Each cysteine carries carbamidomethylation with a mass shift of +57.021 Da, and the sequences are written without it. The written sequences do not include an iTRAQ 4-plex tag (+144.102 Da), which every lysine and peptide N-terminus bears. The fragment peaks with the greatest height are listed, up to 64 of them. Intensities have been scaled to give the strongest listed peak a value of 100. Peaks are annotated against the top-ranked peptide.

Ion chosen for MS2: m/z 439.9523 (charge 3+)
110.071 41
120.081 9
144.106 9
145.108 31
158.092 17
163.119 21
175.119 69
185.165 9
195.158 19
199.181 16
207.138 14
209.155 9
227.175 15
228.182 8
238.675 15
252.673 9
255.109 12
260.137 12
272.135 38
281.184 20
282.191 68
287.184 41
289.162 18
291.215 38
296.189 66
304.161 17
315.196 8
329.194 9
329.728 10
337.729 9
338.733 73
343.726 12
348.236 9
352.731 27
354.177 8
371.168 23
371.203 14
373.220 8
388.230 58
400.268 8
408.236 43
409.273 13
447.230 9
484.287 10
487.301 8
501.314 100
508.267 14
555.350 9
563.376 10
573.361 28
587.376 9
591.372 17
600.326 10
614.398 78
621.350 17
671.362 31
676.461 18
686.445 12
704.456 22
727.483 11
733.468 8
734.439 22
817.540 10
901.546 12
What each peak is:
  175.119 y1 +R
  289.162 y2 +N
  388.230 y3 +V
  501.314 y4 +I
  614.398 y5 +I
  727.483 y6 +I
  901.546 y8 +SS
  209.155 b1++ +K
  252.673 b2++ +S
  591.372 b3 +S
  296.189 b3++
  704.456 b4 +I
  352.731 b4++
  817.540 b5 +I
  409.273 b5++
  158.092 y1-NH3
  272.135 y2-NH3
  371.203 y3-NH3
  484.287 y4-NH3
  573.361 b3-H2O
  287.184 b3-H2O++
  686.445 b4-H2O
  343.726 b4-H2O++
  400.268 b5-H2O++
  563.376 a3
  676.461 a4
  199.181 internal II-CO
  227.175 internal II
  145.108 tag ion
Leading candidate: KSSIIIVNR - confident
Monoisotopic mass: 1316.8384 Da
Matched intensity: 55%
Cleavages seen: 8 of 8
Protein: 2-hydroxyacyl-CoA lyase 2 (Ilvbl, Q8BU33)
Protein's organism: Mus musculus
Stretches of unproven order: none

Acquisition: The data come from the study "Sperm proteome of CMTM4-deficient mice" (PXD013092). The sample under study is from Mus musculus. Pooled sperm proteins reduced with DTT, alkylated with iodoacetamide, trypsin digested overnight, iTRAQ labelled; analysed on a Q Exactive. Sample details: material: sperm; itraq mix: Cmtm4 knockout and wild type. Digestion: trypsin. The experiment used Q Exactive as its mass spectrometer.